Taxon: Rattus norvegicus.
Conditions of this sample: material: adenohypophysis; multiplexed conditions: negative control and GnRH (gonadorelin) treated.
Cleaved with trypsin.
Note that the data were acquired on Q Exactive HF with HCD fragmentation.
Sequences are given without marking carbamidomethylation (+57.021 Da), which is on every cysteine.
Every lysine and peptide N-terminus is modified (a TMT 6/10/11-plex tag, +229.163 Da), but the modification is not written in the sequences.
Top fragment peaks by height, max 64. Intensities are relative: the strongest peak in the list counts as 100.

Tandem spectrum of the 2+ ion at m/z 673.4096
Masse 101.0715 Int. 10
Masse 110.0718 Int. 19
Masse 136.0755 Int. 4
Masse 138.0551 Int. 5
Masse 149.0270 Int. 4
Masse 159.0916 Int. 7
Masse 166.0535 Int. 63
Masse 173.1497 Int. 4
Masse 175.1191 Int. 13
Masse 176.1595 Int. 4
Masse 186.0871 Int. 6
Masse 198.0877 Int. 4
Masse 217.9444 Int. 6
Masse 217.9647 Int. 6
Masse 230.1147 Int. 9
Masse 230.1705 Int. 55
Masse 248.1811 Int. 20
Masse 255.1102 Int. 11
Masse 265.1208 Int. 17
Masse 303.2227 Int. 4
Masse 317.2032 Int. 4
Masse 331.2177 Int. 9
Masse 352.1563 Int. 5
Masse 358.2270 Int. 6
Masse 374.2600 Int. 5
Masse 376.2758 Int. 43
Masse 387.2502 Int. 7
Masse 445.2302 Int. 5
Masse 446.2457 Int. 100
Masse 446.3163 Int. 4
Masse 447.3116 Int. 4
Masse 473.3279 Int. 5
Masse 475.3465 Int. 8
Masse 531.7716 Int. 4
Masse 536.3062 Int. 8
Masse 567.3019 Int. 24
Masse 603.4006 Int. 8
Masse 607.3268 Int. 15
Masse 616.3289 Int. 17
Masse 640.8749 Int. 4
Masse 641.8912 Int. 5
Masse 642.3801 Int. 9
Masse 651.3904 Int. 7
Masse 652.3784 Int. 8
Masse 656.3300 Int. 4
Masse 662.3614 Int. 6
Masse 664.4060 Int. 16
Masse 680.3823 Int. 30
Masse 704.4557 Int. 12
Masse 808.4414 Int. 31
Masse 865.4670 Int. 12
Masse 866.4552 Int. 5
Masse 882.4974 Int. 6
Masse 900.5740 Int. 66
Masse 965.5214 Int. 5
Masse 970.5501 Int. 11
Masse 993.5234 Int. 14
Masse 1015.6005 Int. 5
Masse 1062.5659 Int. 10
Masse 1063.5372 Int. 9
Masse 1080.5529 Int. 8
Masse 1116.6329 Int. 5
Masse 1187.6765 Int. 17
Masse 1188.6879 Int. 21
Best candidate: TDPVTGAVK (confidence 0.99)
Theoretical neutral mass: 1344.8019 Da
Mass error: +2.1 ppm
Explained intensity: 39%
Protein: Sodium leak channel NALCN (Nalcn, Q6Q760)
Protein positions: 863-871
Observed mass: 1344.805 Da
Annotation: 446.2457: b2 | 900.5740: y7 | 230.1705: intact tag | 376.2758: y1 | 664.4060: p-H2O(2+) | 704.4557: y5 | 970.5501: b8 | 230.1147: internal-TGA | 331.2177: b1 | 475.3465: y2 | 603.4006: y4 | 1015.6005: y8 | 303.2227: a1